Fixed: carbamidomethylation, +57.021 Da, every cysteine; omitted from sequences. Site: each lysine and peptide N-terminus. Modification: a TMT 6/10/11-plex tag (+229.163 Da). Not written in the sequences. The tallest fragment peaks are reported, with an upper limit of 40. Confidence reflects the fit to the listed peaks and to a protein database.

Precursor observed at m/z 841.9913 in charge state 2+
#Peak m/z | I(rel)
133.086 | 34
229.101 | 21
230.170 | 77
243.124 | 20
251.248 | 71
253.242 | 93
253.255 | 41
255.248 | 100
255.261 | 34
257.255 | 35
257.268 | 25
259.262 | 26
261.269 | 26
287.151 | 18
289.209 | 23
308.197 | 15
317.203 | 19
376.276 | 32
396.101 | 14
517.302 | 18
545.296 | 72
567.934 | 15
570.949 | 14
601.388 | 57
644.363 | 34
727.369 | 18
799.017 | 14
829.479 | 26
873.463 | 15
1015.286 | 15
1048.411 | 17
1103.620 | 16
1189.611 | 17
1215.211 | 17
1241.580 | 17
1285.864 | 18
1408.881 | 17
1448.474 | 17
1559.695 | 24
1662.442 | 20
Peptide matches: {"SPMVPLPMPQK": "firm, 99%"}
Mods: only the fixed ones
Calculated mass: 1681.9665 Da
Cleavages seen: 6 of 10
Residues whose order the peaks leave open: P2-M3, P5-L6, P7-M8, P9-Q10
Annotated peaks: 376.276 (y1+) | 601.388 (y3+) | 829.479 (y5+) | 317.203 (b1+) | 545.296 (b3+) | 644.363 (b4+) | 289.209 (a1+) | 517.302 (a3+) | 308.197 (int. PLP) | 230.170 (tag ion)

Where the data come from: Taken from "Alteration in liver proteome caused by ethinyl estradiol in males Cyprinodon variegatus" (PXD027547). The sample was taken from Cyprinodon variegatus. Sample conditions: run type: fraction series; material: liver; sex: male; TMT mix: 5 ethinyl estradiol 100 ng/L pools and 5 solvent control (DMSO) pools; time: 7 days exposure. The protease here was trypsin. Instrument = LTQ Orbitrap Elite.